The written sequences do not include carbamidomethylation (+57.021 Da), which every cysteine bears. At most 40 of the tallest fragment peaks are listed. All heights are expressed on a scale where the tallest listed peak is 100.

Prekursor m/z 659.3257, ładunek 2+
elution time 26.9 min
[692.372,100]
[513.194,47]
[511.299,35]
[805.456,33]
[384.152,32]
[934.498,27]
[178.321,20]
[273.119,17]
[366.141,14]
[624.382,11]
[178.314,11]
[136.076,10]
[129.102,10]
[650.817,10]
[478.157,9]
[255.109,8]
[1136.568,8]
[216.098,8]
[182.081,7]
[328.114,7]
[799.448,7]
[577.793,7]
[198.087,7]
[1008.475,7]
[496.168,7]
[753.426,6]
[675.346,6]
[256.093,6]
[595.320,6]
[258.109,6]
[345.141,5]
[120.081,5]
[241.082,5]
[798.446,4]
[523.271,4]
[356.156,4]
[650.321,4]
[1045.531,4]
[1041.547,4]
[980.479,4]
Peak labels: imm Y 136.08; y1+ 182.08; SQ-H2O internal 198.09; SQ internal 216.10; GSQ-H2O internal 255.11; b3+ 256.09; QE internal 258.11; GSQ internal 273.12; SQE internal 345.14; a4+ 356.16; b4-H2O+ 366.14; b4+ 384.15; b5-NH3+ 496.17; PREK internal 511.30; b5+ 513.19; y8-NH3++ 523.27; y4+ 595.32; precursor-H2O++ 650.32; precursor-NH3++ 650.82; y5-NH3+ 675.35; y5+ 692.37; y6+ 805.46; y7+ 934.50; a9+ 980.48; b9+ 1008.48; y8-NH3+ 1045.53; b10+ 1136.57
Call: [Gln->pyro-Glu]-QGSQELPREKY
Conf.: firm, 99%
Also possible: none
Modifications: cyclisation to pyroglutamate on the N-terminus; Chemical formula: C57H88N16O20; Calculated mass: 1316.6361 Da; Observed mass: 1316.637 Da; Order not shown by the fragments: Q1-S3, R8-E9

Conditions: Sample species: Homo sapiens. Experimental condition: method: Orbitrap Fusion Lumos, chymotrypsin digest, EThcD. Protease: chymotrypsin. Fragment ions were generated by HCD.